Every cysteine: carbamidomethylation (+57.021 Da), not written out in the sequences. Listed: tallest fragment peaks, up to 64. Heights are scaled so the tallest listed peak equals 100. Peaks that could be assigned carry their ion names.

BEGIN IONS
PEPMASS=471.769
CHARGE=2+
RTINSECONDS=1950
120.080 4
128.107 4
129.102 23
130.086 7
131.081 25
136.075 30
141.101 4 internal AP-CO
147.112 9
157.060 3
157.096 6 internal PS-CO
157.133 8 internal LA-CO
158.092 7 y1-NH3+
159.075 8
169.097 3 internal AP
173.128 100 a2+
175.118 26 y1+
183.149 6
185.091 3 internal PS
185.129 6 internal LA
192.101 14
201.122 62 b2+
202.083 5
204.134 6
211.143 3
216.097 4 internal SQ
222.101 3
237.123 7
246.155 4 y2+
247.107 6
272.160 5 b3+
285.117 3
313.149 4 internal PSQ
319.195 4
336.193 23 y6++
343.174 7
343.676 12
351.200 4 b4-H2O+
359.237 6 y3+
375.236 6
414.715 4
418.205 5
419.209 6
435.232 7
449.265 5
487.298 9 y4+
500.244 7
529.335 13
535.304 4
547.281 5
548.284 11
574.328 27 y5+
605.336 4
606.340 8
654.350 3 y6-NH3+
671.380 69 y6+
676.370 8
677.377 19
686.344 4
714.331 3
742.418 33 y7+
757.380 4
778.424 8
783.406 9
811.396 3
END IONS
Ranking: {"SLAPSQLAR": "confident, 99%"}
Modifications: none
Elemental formula: C40H71N13O13
Matched intensity: 56%
Precursor neutral mass: 941.523 Da

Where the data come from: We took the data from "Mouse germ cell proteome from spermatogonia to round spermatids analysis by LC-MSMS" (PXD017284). The sample was obtained from Mus musculus. Sample details: material: male germ cells; fraction: fraction 3. Proteolysis: trypsin. Instrument = Q Exactive HF; fragmentation = HCD.